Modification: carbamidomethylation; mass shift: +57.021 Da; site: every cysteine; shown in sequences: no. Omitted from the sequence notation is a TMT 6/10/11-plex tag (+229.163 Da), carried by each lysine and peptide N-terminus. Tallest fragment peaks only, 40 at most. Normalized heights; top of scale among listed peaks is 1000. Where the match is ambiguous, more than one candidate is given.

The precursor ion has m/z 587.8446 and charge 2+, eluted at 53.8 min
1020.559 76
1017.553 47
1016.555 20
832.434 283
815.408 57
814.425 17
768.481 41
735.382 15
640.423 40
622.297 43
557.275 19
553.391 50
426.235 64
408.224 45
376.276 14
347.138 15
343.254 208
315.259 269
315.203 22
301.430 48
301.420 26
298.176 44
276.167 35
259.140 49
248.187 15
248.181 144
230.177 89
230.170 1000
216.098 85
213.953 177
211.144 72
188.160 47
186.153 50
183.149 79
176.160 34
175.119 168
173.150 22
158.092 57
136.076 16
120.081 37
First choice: IPLSQMTR
Est. probability: 99%
Next best: none
Elemental formula: C48[13C]4H92N13[15N]O14S
Mass error: +0.3 ppm
Share of listed intensity explained: 68%
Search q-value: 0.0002
Protein's organism: Mus musculus
Stretches of unproven order: none
Peak assignments:
230.170,cleaved tag
832.434,y7
315.259,a1
343.254,b1
175.119,y1
426.235,PLSQ internal
815.408,y7-NH3
158.092,y1-NH3
553.391,b3
259.140,y2-NH3
298.176,PLS internal
622.297,y5
768.481,b5
640.423,b4
276.167,y2
557.275,PLSQM internal
814.425,y7-H2O
735.382,y6
347.138,SQM internal

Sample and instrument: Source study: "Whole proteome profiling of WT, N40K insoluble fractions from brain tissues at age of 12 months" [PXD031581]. The sample analysed here came from Mus musculus. Sample details: run type: fraction series; material: hippocampus; time: 12 months of age; extract: RIPA-insoluble fraction (8 M urea, 2% SDS); tmt mix: wild type and N40K transgenic; fraction: 25. Proteins were subjected to digestion with trypsin. Spectra were recorded on Q Exactive HF using HCD fragmentation.